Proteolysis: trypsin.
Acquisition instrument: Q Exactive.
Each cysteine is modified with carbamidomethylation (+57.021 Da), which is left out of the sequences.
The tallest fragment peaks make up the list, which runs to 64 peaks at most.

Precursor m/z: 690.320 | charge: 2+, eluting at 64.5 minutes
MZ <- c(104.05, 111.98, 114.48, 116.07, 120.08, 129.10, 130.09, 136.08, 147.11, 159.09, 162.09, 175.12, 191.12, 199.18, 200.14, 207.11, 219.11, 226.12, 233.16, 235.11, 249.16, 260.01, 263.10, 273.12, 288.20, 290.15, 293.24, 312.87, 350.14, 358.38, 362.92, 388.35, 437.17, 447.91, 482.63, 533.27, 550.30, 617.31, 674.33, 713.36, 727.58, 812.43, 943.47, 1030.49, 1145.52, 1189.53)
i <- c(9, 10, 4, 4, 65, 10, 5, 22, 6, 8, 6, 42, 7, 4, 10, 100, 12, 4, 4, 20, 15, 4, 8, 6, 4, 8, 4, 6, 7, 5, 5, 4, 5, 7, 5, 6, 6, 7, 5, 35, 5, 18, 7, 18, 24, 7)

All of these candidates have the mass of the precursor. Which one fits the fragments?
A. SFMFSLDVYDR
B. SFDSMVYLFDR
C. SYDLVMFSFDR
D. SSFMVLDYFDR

B. The b and y ions that match come to 4 for A, 11 for B, 2 for C and 2 for D.

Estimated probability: 0.99
Ion assignments: [(104.05, "imm. M"), (120.08, "imm. F"), (136.08, "imm. Y"), (175.12, "y1"), (207.11, "a2"), (235.11, "b2"), (263.10, "int FD"), (273.12, "y2-NH3"), (290.15, "y2"), (350.14, "b3"), (437.17, "b4"), (533.27, "y4-NH3"), (550.30, "y4"), (713.36, "y5"), (812.43, "y6"), (943.47, "y7"), (1030.49, "y8"), (1145.52, "y9")]